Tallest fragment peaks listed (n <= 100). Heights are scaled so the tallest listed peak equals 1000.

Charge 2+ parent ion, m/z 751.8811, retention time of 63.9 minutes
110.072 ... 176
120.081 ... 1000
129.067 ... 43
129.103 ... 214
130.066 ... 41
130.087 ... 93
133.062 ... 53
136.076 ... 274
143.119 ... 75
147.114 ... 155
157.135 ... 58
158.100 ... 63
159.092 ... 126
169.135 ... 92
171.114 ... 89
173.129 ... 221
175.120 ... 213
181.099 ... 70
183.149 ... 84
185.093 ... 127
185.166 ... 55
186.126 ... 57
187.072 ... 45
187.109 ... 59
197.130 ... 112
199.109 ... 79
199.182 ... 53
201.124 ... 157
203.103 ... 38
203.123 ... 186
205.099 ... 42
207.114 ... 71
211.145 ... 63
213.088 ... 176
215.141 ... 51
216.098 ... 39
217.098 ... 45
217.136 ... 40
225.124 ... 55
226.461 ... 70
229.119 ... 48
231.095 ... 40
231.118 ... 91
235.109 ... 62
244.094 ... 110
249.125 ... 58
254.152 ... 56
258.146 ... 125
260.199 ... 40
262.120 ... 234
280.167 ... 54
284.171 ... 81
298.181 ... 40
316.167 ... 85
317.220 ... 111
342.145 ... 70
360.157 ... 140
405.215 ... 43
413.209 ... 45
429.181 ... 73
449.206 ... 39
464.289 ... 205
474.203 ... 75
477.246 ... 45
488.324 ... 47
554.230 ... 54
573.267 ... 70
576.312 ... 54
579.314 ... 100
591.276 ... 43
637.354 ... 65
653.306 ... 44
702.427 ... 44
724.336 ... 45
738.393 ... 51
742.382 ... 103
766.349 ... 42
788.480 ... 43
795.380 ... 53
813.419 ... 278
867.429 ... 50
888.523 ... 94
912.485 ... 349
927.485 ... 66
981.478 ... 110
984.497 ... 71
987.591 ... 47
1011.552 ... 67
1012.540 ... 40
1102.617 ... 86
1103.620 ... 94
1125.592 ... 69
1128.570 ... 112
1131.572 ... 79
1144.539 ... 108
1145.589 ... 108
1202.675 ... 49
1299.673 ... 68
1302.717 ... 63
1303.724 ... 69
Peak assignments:
y1: 147.114
y2: 260.199
y3: 317.220
y4: 464.289
y5: 579.314
y6: 742.382
y7: 813.419
y8: 912.485
y9: 1011.552
y10: 1125.592
b2: 231.095
b5: 591.276
y1-H2O: 129.103
y1-NH3: 130.087
b2-H2O: 213.088
b3-H2O: 360.157
b4-H2O: 474.203
b5-H2O: 573.267
a2: 203.103
VAYD internal: 449.206
imm F: 120.081
imm Y: 136.076
Candidates, best first:
* ETFNVVAYDFGIK, probability 0.99
PTMs: none | Chemical formula: C71H103N15O21 | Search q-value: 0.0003 | Precursor neutral mass: 1501.748 Da | Residues the ladder does not order: E1-T2

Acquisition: Proteolytic enzyme: trypsin. Fragmentation was carried out by HCD.